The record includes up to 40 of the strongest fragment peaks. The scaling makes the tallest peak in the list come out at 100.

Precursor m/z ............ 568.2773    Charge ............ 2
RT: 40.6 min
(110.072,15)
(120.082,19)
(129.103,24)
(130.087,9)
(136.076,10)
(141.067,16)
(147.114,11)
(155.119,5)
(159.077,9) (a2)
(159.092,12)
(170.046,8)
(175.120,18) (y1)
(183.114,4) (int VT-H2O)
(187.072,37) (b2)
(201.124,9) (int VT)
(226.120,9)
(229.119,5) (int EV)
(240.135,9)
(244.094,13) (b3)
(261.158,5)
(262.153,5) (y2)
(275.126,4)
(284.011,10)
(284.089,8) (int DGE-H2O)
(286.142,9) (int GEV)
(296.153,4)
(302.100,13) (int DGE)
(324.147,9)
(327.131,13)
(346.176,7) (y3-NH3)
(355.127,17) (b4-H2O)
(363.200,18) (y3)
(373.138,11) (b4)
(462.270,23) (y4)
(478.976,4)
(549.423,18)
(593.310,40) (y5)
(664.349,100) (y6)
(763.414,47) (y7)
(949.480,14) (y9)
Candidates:
* ADGEVAMVTSR: 0.99
Monoisotopic mass: 1134.5339 Da | Precursor error: +5.4 ppm | Bond coverage: 9 of 10 | Protein's organism: Homo sapiens | Precursor neutral mass: 1134.540 Da | Stretches of unproven order: A1-D2

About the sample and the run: Organism of origin: Homo sapiens. These are HCD spectra.